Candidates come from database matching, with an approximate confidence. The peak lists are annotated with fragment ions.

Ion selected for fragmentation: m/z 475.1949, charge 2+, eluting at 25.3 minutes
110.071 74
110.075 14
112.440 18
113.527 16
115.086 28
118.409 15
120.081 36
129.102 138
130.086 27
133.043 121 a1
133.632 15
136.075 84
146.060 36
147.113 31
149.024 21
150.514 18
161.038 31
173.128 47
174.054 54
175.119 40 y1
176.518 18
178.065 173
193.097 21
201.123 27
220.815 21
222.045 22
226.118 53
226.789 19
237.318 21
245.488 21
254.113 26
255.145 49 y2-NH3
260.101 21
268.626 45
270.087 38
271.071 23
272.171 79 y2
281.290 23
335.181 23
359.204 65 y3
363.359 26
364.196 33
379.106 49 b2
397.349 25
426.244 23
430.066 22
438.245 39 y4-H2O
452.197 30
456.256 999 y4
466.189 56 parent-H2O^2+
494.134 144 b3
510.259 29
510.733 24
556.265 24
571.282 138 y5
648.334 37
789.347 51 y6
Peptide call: C[Carbamidomethyl]W[Dioxidation]DPSPR
Est. probability: 90%
Elemental formula: C39H56N12O14S; Matched intensity: 54%; Bond coverage: 6 of 6; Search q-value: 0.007; Precursor neutral mass: 948.375 Da; Order not fixed by the main ion series: none

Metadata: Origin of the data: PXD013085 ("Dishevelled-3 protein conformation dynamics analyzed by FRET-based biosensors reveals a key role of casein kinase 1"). Biological source: Homo sapiens. The sample: strain: HEK293; material: immunoprecipitated FLAG-DVL3 gel band from cells; genotype: FLAG-DVL3 overexpression; extract: TiO2 phosphopeptide enrichment; method: nanoLC-MS/MS DDA HCD, 65 min gradient. The proteins had been digested by trypsin. How were the ions fragmented? By HCD.